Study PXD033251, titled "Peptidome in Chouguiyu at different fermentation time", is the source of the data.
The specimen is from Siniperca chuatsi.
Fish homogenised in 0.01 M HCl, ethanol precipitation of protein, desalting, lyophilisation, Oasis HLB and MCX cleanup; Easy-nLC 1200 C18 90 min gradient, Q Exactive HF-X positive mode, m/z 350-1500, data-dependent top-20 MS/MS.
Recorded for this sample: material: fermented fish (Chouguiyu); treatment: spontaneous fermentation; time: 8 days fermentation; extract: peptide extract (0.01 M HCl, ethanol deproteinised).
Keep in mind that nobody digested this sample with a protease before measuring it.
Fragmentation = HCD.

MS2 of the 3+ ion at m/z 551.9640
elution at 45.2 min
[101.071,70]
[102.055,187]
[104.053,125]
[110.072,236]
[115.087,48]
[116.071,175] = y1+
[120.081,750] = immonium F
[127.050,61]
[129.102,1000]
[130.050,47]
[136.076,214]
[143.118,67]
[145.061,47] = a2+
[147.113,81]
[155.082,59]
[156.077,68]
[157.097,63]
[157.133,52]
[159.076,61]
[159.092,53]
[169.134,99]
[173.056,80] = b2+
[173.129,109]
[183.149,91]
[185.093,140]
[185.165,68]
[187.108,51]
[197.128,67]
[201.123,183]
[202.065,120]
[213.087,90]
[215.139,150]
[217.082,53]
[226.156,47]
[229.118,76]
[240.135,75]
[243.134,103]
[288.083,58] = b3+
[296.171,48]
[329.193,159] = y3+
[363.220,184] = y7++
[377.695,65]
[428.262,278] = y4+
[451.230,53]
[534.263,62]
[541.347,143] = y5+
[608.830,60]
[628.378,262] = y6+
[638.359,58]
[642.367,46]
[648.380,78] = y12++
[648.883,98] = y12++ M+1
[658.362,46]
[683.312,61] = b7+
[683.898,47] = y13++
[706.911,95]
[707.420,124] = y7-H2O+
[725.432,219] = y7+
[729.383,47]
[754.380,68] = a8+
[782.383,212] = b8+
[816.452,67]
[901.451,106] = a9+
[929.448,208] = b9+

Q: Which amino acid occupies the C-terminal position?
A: Residue: proline (P).

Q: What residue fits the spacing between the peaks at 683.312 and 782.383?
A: The gap comes to 99.071. The residue that fits is valine (V), residue mass 99.068.

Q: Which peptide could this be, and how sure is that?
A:
#1 GDDAPRAVFPSIVGRP (prob. 0.99)

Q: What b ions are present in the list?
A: b2, b3, b7, b8 and b9.